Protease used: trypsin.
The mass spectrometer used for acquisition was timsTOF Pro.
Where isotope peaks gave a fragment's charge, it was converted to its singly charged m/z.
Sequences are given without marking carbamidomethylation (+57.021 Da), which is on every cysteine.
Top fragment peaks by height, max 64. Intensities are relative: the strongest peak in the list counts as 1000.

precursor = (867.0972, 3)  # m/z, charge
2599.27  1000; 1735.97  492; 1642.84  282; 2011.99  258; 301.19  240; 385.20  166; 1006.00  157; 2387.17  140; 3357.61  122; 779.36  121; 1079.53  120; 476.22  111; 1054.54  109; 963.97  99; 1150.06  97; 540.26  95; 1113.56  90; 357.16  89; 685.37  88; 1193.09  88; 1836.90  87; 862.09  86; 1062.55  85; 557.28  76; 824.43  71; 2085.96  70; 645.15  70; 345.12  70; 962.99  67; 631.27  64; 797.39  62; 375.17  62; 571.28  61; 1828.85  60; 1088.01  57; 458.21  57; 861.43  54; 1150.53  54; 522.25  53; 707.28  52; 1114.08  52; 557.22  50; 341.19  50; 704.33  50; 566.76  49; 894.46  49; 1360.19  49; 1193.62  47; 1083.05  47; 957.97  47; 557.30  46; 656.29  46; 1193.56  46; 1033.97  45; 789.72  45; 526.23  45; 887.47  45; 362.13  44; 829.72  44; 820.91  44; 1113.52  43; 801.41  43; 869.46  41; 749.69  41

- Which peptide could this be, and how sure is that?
  LTCTLSSGHSSYIIAWHQQQPGK (99%)

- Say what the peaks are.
  y3 (301.19), b3-H2O (357.16), b3 (375.17), b4-H2O (458.21), b4 (476.22), internal HQQQ (522.25), y9^2+ (540.26), y5 (557.30), b5-H2O (571.28), y6 (685.37), b13^2+ (704.33), p-NH3^3+ (861.43), b17^2+ (957.97), y18^2+ (1006.00), y19^2+ (1062.55), y9 (1079.53), b11-H2O (1113.52), b20^2+ (1150.06), y21^2+ (1193.09), y14 (1642.84), y16 (1836.90), p (2599.27)

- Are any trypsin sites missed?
  No missed cleavages.

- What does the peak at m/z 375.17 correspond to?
  m/z 375.17 corresponds to b3, i.e. the first 3 residues (LTC), charge 1+.